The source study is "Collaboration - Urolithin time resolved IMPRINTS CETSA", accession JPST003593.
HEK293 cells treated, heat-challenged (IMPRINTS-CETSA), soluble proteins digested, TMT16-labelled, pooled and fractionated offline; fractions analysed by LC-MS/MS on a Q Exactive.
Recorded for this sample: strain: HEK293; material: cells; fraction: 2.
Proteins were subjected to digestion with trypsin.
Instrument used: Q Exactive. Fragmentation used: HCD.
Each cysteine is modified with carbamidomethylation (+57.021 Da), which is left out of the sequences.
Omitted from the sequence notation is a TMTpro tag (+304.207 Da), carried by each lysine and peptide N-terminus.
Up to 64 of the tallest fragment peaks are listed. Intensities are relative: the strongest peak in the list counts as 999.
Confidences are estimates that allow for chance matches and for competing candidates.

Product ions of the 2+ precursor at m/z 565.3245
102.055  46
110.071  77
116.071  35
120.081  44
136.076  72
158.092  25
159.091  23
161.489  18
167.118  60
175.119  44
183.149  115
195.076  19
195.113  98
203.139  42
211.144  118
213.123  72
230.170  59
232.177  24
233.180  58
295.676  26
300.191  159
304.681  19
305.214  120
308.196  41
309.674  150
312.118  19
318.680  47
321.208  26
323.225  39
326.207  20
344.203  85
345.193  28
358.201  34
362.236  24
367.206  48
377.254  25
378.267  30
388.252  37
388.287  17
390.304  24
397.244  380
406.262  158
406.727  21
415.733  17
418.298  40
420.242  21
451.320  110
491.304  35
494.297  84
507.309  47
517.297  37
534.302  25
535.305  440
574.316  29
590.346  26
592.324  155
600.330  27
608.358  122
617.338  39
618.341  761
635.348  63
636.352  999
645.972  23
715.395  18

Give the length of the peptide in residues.
The peptide is 8 residues long.

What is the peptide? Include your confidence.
{"TETPPPLA": 0.99}

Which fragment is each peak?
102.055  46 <immonium E>
110.071  77 <n/a>
116.071  35 <n/a>
120.081  44 <n/a>
136.076  72 <n/a>
158.092  25 <n/a>
159.091  23 <n/a>
161.489  18 <n/a>
167.118  60 <int. PP-28>
175.119  44 <n/a>
183.149  115 <int. PL-28>
195.076  19 <n/a>
195.113  98 <int. PP>
203.139  42 <y2>
211.144  118 <int. PL>
213.123  72 <n/a>
230.170  59 <n/a>
232.177  24 <n/a>
233.180  58 <n/a>
295.676  26 <n/a>
300.191  159 <y3>
304.681  19 <n/a>
305.214  120 <cleaved tag>
308.196  41 <int. PPL>
309.674  150 <n/a>
312.118  19 <n/a>
318.680  47 <n/a>
321.208  26 <n/a>
323.225  39 <n/a>
326.207  20 <n/a>
344.203  85 <n/a>
345.193  28 <n/a>
358.201  34 <n/a>
362.236  24 <n/a>
367.206  48 <n/a>
377.254  25 <n/a>
378.267  30 <a1>
388.252  37 <n/a>
388.287  17 <n/a>
390.304  24 <n/a>
397.244  380 <y4>
406.262  158 <b1>
406.727  21 <n/a>
415.733  17 <n/a>
418.298  40 <n/a>
420.242  21 <n/a>
451.320  110 <n/a>
491.304  35 <n/a>
494.297  84 <y5>
507.309  47 <a2>
517.297  37 <b2-18>
534.302  25 <n/a>
535.305  440 <b2>
574.316  29 <n/a>
590.346  26 <n/a>
592.324  155 <n/a>
600.330  27 <n/a>
608.358  122 <a3>
617.338  39 <n/a>
618.341  761 <b3-18>
635.348  63 <n/a>
636.352  999 <b3>
645.972  23 <n/a>
715.395  18 <b4-18>

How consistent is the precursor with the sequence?
Error in ppm: -0.6 (calculated m/z 565.3248).

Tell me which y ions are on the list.
y2, y3, y4 and y5.